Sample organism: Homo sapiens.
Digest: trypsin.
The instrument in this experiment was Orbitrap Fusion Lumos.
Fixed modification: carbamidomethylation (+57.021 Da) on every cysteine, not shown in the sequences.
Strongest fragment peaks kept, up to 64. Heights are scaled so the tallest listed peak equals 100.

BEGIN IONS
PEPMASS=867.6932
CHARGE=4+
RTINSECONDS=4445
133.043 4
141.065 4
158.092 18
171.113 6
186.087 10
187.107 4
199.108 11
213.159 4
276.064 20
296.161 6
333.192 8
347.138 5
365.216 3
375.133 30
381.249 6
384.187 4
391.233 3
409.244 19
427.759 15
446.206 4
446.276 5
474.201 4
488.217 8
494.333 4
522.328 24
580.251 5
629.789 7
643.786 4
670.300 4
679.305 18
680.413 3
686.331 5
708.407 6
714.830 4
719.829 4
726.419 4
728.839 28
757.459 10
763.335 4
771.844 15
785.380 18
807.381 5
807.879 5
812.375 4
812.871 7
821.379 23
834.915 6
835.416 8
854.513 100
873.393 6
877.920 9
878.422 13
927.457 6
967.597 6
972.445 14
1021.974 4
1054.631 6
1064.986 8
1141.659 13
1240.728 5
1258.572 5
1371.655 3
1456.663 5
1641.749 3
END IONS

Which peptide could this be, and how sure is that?
NAPTPQEFREGEDAVIVCDVVSSLPPTIIWK (prob. 99%)

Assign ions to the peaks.
854.51  y7
375.13  int(VCD)
522.33  int(PPTII)
821.38  b15²⁺
276.06  int(CD)
409.24  int(LPPT)
158.09  a2
427.76  y7²⁺
771.84  b14²⁺
878.42  b16²⁺ iso1
1141.66  y10
199.11  int(PT)
186.09  b2
757.46  y6
877.92  b16²⁺
1064.99  b19²⁺
333.19  y2
488.22  int(IVCD)
812.87  b15-NH3²⁺
1054.63  y9
296.16  int(PTP)
927.46  b17²⁺
967.60  y8
708.41  int(PPTIIW)
171.11  int(AV)
1240.73  y11
446.28  y3
187.11  int(VS)
763.34  b14-NH3²⁺
474.20  int(VCDV)
213.16  int(VI)
384.19  b4
812.38  b15-H2O²⁺
670.30  b12-NH3²⁺
133.04  imm C(cam)
1641.75  b15

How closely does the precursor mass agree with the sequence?
The expected m/z is 867.6933, making the error -0.2 ppm.

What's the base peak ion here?
The signal at m/z 854.513 corresponds to y7, namely the last 7 residues (PPTIIWK), charge 1+.

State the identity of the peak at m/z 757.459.
The peak at m/z 757.459 is assigned to y6, which represents the last 6 residues (PTIIWK), charge 1+.